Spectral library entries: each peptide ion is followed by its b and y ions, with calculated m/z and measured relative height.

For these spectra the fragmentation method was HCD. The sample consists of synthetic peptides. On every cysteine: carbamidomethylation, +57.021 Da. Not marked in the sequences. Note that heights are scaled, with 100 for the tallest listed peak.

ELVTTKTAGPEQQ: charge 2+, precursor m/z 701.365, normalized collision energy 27
147.076	49	y1+
243.134	100	b2+
275.135	24	y2+
342.202	24	b3+
404.178	2	y3+
443.250	9	b4+
480.243	2	y9++
501.230	28	y4+
530.767	5	y10++
544.298	3	b5+
558.252	40	y5+
564.301	1	b11++
580.301	7	y11++
628.330	2	b12++
629.289	10	y6+
636.843	1	y12++
672.393	3	b6+
730.337	10	y7+
773.440	8	b7+
844.477	13	b8+
858.432	21	y8+
901.499	10	b9+
959.479	27	y9+
998.552	1	b10+
1060.527	64	y10+
1127.594	13	b11+
1159.595	24	y11+
1255.653	9	b12+

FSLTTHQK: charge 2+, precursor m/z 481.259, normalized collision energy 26
147.113	9	y1+
235.108	58	b2+
275.171	14	y2+
307.666	3	y5++
348.192	3	b3+
364.208	44	y6++
407.725	49	y7++
412.230	17	y3+
449.239	5	b4+
513.278	33	y4+
614.326	93	y5+
687.346	5	b6+
727.410	100	y6+
814.442	75	y7+

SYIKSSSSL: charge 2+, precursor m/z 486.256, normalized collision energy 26
132.102	31	y1+
219.134	22	y2+
251.103	42	b2+
306.166	2	y3+
361.208	1	y7++
364.187	5	b3+
420.709	1	b8++
442.740	3	y8++
480.230	3	y5+
579.314	2	b5+
608.325	39	y6+
666.346	4	b6+
721.409	100	y7+
753.378	11	b7+
840.410	20	b8+
884.472	2	y8+

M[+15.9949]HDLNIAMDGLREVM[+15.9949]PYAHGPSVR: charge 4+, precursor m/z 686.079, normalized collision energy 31
175.119	69	y1+
285.102	51	b2+
326.680	73	y6++
362.198	11	y7++
370.673	8	b6++
400.129	29	b3+
406.192	8	b7++
458.272	43	y4+
492.257	26	y9++
513.213	12	b4+
515.294	100	y5+
562.291	64	y15+++
627.255	20	b5+
644.314	20	y17+++
652.353	75	y6+
667.993	26	y18+++
705.687	19	y19+++
723.390	35	y7+
740.340	20	b6+
743.702	17	y20+++
781.396	25	y21+++
806.385	34	b14++
811.377	21	b7+
819.739	20	y22+++
879.902	26	b15++
983.506	18	y9+
1001.485	29	y18++

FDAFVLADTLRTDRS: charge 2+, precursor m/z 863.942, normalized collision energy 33
262.151	29	y2+
263.103	17	b2+
334.140	38	b3+
424.733	46	y7++
478.226	5	y4+
481.208	13	b4+
482.246	2	y8++
517.765	3	y9++
574.307	3	y10++
580.277	8	b5+
623.841	4	y11++
693.361	3	b6+
697.375	7	y12++
732.894	100	y13++
747.411	2	y6+
764.398	1	b7+
790.407	3	y14++
811.420	10	b14++
848.458	11	y7+
879.425	2	b8+
963.485	3	y8+
1034.522	4	y9+
1147.607	4	y10+
1246.675	1	y11+
1249.658	2	b11+
1465.732	13	b13+

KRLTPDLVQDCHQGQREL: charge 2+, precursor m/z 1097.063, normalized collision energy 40
285.203	36	b2+
417.246	12	y3+
499.335	10	b4+
602.326	15	y5+
711.415	100	b6+
730.384	15	y6+
732.375	13	b12++
796.404	8	b13++
824.499	10	b7+
867.443	13	y7+
923.567	10	b8+
1027.474	79	y8+
1166.653	55	b10+
1270.559	8	y10+
1369.628	11	y11+
1482.712	16	y12+

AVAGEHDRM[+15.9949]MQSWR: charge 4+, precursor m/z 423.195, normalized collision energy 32
171.113	55	b2+
175.119	37	y1+
361.198	7	y2+
421.522	42	y9+++
448.230	42	y3+
483.543	40	y11+++
505.737	19	y7++
507.222	100	y12+++
563.250	42	y8++
576.289	31	y4+
631.779	60	y9++
696.301	8	y10++
707.329	14	y5+
724.812	50	y11++
760.330	25	y12++

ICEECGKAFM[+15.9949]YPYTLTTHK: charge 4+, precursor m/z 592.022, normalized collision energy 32
147.113	11	y1+
243.637	2	y4++
274.122	55	b2+
284.172	31	y2+
300.179	8	y5++
350.703	9	y6++
385.219	23	y3+
403.165	14	b3+
474.699	10	b8++
480.761	58	y8++
486.267	57	y4+
532.207	12	b4+
548.234	33	b9++
562.293	10	y9++
599.351	48	y5+
611.960	1	y15+++
621.751	46	b10++
635.810	2	y10++
692.238	5	b5+
697.989	2	y17+++
700.399	100	y6+
703.283	19	b11++
709.345	3	y11++
740.325	2	b18+++
749.259	3	b6+
751.332	12	y18+++
751.809	1	b12++
808.911	2	y13++
837.421	5	y14++
863.462	37	y7+
877.354	3	b7+
917.437	8	y15++
948.391	5	b8+
960.515	57	y8+
981.958	5	y16++
1046.479	1	y17++
1095.460	4	b9+
1123.578	6	y9+
1242.495	5	b10+
1405.558	3	b11+

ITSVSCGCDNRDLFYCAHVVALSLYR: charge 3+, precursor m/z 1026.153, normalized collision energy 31
175.119	17	y1+
215.139	18	b2+
302.171	8	b3+
338.182	3	y2+
401.239	2	b4+
451.266	4	y3+
488.271	3	b5+
529.311	24	y9++
538.298	13	y4+
564.830	4	y10++
644.845	9	y11++
651.382	14	y5+
683.280	6	b12++
722.420	33	y6+
726.377	7	y12++
739.822	3	b13++
799.911	7	y13++
821.488	100	y7+
856.453	4	y14++
894.888	2	b15++
913.967	2	y15++
920.556	55	y8+
980.381	2	b9+
1049.039	18	y17++
1057.615	30	y9+
1078.951	15	b18++
1106.552	2	y18++
1128.652	12	y10+
1178.019	4	b20++
1213.538	3	b21++
1215.078	10	y20++
1288.683	15	y11+
1295.093	8	y21++
1338.609	23	y22++
1365.552	7	b12+
1388.144	4	y23++
1431.660	7	y24++
1451.746	7	y12+
1478.636	4	b13+
1482.183	4	y25++
1625.705	4	b14+
1788.768	3	b15+

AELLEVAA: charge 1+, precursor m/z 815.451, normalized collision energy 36
161.092	6	y2+
201.087	100	b2+
260.160	3	y3+
314.171	88	b3+
427.255	13	b4+
556.298	5	b5+
655.366	1	b6+

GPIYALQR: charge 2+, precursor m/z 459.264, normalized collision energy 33
155.081	61	b2+
175.119	13	y1+
268.166	11	b3+
303.178	4	y2+
416.262	13	y3+
430.753	3	y7++
487.299	42	y4+
502.266	1	b5+
650.362	100	y5+
763.446	32	y6+

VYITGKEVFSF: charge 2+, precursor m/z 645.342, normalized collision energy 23
166.086	22	y1+
253.118	53	y2+
263.139	98	b2+
376.223	22	b3+
400.187	13	y3+
445.753	1	b8++
477.271	15	b4+
499.255	1	y4+
514.277	17	y9++
519.287	3	b9++
534.292	2	b5+
562.803	11	b10++
595.808	6	y10++
756.393	4	y6+
791.430	5	b7+
813.414	37	y7+
890.498	29	b8+
914.462	90	y8+
1027.546	100	y9+
1037.567	44	b9+
1124.599	16	b10+
1190.609	8	y10+